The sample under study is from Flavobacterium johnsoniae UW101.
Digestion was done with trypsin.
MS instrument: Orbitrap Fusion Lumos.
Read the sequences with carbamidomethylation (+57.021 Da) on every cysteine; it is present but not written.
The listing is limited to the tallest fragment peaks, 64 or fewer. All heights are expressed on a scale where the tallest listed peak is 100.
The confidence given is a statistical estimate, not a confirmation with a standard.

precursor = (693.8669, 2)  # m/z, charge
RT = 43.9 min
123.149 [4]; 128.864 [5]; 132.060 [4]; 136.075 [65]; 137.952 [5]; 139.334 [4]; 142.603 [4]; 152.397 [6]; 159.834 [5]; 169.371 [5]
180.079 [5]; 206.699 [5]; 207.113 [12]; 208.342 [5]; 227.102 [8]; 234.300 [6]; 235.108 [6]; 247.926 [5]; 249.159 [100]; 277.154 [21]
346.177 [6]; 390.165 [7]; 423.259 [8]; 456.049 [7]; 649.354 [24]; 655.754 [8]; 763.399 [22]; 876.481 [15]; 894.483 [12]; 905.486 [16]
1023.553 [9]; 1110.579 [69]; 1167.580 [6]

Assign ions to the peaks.
  423.259 y3 +YIK
  649.354 y5 +PE
  763.399 y6 +N
  876.481 y7 +I
  1023.553 y8 +F
  1110.579 y9 +S
  277.154 b2 +YI
  346.177 b3-H2O
  249.159 a2
  207.113 int SF-CO
  227.102 int PE
  235.108 int SF
  390.165 int PEY
  136.075 immonium Y

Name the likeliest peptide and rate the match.
YISFINPEYIK
Confidence in the match: 0.99

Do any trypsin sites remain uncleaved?
Missed sites: 0.